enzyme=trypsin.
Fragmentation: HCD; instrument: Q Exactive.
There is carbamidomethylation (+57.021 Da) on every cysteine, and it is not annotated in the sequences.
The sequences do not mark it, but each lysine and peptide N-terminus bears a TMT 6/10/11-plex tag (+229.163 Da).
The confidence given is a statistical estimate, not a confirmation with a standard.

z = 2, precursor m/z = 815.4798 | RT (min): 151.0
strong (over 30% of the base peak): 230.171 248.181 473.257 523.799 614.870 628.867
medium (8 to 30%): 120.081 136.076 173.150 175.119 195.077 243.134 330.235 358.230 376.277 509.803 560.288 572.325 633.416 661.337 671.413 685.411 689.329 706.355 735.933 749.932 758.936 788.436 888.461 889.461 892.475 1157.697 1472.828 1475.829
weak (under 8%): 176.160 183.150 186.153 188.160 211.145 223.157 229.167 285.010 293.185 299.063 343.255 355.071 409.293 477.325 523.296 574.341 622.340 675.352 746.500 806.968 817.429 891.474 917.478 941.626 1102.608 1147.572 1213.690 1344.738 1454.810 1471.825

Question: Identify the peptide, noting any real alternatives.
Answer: QDSEKPLLEL
Match probability: 99%

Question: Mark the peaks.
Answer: 230.171 -> tag ion, 243.134 -> y2-H2O, 330.235 -> a1, 358.230 -> b1, 473.257 -> b2, 523.799 -> b5^2, 560.288 -> b3, 572.325 -> b6^2, 574.341 -> SEK internal, 628.867 -> b7^2, 661.337 -> a4, 685.411 -> b8^2, 689.329 -> b4, 749.932 -> b9^2, 806.968 -> parent-NH3^2, 941.626 -> y6, 1157.697 -> y8
Likely also present: TGETGIEETILEGHLGVTK/3 at m/z 814.79, with 376.277 -> y1, 477.325 -> y2, 633.416 -> y4, 675.352 -> b5, 746.500 -> y5, 788.436 -> b6, 917.478 -> b7, 1147.572 -> b9